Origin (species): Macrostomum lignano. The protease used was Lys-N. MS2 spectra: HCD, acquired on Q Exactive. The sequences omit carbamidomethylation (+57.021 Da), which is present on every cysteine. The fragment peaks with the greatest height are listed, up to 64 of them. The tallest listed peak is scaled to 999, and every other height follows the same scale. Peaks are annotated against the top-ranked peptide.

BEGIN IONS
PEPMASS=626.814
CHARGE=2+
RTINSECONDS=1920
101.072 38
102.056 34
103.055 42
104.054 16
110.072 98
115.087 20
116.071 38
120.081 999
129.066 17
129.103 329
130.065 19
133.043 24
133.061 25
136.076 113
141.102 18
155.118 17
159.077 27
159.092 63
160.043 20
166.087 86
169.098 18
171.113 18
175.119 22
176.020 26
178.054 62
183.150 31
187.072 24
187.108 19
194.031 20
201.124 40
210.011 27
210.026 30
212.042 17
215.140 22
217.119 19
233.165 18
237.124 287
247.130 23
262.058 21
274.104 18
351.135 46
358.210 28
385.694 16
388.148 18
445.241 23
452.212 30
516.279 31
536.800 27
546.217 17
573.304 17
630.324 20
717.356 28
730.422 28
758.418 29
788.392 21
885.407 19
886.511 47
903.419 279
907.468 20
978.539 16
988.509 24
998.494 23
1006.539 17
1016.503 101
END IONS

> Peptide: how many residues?
14 residues long.

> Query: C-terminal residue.
Alanine (A).

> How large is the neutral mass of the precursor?
(m/z − 1.00728) × 2 = 1251.613 Da.

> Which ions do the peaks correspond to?
y(2) +FA = 237.124, b(4) = 358.210, b(5) +S = 445.241, b(6) +A = 516.279, b(7) +G = 573.304, b(8) +G = 630.324, b(9) +S = 717.356, b(10) +A = 788.392, b(11) +D = 903.419, b(11)++ = 452.212, b(12) +I = 1016.503, b(10)-H2O++ = 385.694, b(11)-H2O = 885.407, b(12)-H2O = 998.494, a(12) = 988.509, int(AG-CO) = 101.072, int(AG) = 129.066, int(SA) = 159.077, int(AD) = 187.072, int(SAD) = 274.104, Imm-F = 120.081

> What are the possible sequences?
1. KSAASAGGSADIFA | confident, 99%

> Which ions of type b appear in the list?
b4, b5, b6, b7, b8, b9, b10, b11 and b12.

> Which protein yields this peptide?
Large ribosomal subunit protein eL6 (A0A1I8J7E8), residues 192 to 205 (shared; other genes: 4).